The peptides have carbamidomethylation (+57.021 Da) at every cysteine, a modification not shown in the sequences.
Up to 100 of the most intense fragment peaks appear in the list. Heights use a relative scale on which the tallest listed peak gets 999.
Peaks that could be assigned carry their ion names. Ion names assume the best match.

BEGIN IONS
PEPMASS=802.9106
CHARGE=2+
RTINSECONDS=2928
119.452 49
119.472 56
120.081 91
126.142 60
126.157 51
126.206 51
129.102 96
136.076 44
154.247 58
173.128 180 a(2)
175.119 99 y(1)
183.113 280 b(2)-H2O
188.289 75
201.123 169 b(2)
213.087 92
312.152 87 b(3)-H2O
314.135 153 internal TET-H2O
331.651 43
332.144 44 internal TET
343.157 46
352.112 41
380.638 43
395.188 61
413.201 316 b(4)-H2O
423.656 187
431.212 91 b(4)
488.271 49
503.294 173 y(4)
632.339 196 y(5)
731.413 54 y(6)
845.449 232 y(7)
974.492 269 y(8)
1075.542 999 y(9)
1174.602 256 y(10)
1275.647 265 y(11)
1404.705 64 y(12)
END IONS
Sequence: VTETVTENVESLQR (prob. 0.99)
PTMs: none; Elemental formula: C66H113N19O27; Precursor error: +0.8 ppm; Bond coverage: 10 of 13; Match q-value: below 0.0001; Source protein: Muscle-specific protein 300 kDa, isoform G (Msp300, M9MRJ4); Position in protein: 2427-2440; Organism: Drosophila melanogaster; Observed mass: 1603.807 Da

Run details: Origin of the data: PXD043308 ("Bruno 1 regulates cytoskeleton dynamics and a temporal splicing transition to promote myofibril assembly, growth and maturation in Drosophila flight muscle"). Sampled organism(s): Drosophila melanogaster. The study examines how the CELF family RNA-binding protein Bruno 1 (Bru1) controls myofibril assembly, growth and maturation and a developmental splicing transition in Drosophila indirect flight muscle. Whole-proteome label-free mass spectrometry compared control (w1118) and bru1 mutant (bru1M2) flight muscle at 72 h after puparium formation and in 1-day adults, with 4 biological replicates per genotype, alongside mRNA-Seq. Conditions of this sample: material: flight muscle. The digest was prepared with trypsin. Spectra were acquired by HCD fragmentation; the instrument was Q Exactive HF.